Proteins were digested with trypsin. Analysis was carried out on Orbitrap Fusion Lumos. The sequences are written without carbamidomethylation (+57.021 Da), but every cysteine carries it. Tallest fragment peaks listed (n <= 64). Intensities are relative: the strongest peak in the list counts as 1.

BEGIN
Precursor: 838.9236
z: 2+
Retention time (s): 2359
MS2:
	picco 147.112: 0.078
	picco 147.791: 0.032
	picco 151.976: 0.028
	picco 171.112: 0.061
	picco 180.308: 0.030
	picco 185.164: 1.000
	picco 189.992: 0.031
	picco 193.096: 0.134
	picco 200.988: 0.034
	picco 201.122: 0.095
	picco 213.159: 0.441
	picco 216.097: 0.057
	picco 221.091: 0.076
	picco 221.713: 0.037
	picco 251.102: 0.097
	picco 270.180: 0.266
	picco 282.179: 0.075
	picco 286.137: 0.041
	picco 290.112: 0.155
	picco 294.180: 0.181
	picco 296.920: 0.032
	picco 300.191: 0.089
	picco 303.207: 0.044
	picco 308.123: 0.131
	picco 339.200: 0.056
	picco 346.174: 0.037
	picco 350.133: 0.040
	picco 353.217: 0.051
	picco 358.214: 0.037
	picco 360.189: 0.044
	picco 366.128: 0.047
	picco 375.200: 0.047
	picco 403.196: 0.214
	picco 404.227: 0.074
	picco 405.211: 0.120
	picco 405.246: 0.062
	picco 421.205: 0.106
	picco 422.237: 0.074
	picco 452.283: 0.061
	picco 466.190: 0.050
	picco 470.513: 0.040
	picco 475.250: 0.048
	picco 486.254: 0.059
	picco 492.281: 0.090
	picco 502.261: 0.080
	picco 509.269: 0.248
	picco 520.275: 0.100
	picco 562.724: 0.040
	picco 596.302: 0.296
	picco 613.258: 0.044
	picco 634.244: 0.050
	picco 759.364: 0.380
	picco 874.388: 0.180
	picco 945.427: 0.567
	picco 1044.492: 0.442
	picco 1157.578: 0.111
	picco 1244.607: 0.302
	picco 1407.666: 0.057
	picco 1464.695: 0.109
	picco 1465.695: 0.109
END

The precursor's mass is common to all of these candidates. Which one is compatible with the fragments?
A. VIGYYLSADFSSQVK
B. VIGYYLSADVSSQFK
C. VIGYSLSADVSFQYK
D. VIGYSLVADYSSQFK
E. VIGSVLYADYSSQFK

(D)
Totals of matched b and y ions: 7 for A, 10 for B, 9 for C, 16 for D and 12 for E.

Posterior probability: 99%
Peak assignments:
147.112  y1
294.180  y2
422.237  y3
509.269  y4
596.302  y5
759.364  y6
874.388  y7
945.427  y8
1044.492  y9
1157.578  y10
1244.607  y11
1407.666  y12
1464.695  y13
213.159  b2
270.180  b3
520.275  b5
404.227  y3-H2O
405.211  y3-NH3
502.261  b5-H2O
185.164  a2
492.281  a5
171.112  int(IG)
193.096  int(GY-CO)
201.122  int(SL)
216.097  int(SQ)
221.091  int(GY)
251.102  int(YS)
282.179  int(SLV-H2O)
286.137  int(VAD)
290.112  int(GYS-H2O)
300.191  int(SLV)
308.123  int(GYS)
350.133  int(ADY)
366.128  int(DYS)
421.205  int(IGYS)
466.190  int(YSSQ)
1465.695  y13 iso1